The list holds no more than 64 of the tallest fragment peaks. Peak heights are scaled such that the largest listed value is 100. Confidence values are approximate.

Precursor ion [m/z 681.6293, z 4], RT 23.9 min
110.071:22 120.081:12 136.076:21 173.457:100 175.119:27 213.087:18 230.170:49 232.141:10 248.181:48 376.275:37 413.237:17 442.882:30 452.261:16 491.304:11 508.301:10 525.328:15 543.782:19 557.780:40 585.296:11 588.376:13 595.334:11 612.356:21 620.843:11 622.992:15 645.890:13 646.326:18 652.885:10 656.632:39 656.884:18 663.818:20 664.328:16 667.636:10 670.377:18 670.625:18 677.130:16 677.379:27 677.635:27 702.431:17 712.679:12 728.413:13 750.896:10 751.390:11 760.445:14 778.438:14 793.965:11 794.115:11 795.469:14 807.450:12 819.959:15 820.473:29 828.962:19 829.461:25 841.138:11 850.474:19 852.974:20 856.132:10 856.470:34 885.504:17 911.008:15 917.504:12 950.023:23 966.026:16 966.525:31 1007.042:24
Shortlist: {"[TMT6plex]-DTLTSRPAQGVVTTLENVSPPRR": "90%"}
PTMs: a TMT 6/10/11-plex tag on the N-terminus | Theoretical neutral mass: 2722.4929 Da | Intensity explained: 33% | Backbone bonds with an ion: 9 of 22 | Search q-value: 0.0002 | Protein match: Fibronectin (FN1, P02751) | Position in protein: 1888-1910 | Taxon: Homo sapiens | Observed mass: 2722.488 Da
Peak assignments: 230.170 whole tag, 175.119 y1, 677.379 precursor-17^4, 677.635 precursor-17^4 iso1, 829.461 b14^2 iso1, 1007.042 b17^2, 950.023 b16^2, 612.356 y5, 828.962 b14^2, 850.474 b22^3, 413.237 y7^2, 885.504 b15^2, 677.130 precursor-18^4, 452.261 b6^2, 911.008 y17^2, 819.959 b14-18^2, 525.328 y4, 778.438 b13^2, 807.450 y7-18, 595.334 y5-17, 508.301 y4-17

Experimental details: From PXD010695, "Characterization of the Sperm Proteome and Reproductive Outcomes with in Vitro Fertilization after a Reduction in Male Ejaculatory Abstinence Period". Species: Homo sapiens. Proteins were subjected to digestion with trypsin. Instrument and fragmentation method: Orbitrap Fusion, HCD.